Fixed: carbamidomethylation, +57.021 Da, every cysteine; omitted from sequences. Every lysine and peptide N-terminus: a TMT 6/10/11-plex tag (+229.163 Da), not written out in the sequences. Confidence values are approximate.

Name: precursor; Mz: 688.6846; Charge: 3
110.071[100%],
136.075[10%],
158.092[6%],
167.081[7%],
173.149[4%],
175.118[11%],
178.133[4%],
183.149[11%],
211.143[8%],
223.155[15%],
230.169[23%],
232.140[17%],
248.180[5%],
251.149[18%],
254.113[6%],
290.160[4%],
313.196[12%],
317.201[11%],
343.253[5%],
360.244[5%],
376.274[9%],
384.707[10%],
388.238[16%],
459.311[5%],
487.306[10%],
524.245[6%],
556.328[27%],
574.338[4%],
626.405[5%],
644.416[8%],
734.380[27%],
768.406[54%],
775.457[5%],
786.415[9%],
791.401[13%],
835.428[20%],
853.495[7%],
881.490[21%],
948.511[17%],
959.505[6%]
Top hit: SAVS[Phospho]PDLHITPIYEGR (very strong, 99%)
Monoisotopic mass: 2063.0292 Da | Explained intensity: 79% | Source protein: Plakophilin-4 (PKP4, Q99569) | Location: 403-418 | Order taken from the database: S4-H8, P11-I12, Y13-E14
Peak annotations: 110.071 imm(H), 136.075 imm(Y), 158.092 y1-NH3, 175.118 y1, 183.149 int(PI-CO), 211.143 int(PI), 223.155 int(LH-CO), 230.169 whole tag, 232.140 y2, 251.149 int(LH), 254.113 y4-NH3 2+, 317.201 b1, 360.244 a2, 388.238 b2, 459.311 a3, 487.306 b3, 524.245 y4, 556.328 b4-H3PO4, 734.380 y6, 768.406 b6-H3PO4, 835.428 y7, 881.490 b7-H3PO4, 948.511 y8

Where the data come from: Species of origin: Homo sapiens. Conditions of this sample: strain: HuCCT1; material: biliary tract cancer cells; extract: IMAC phosphopeptide enrichment. The protease here was trypsin. Mass spectrometer: Q Exactive.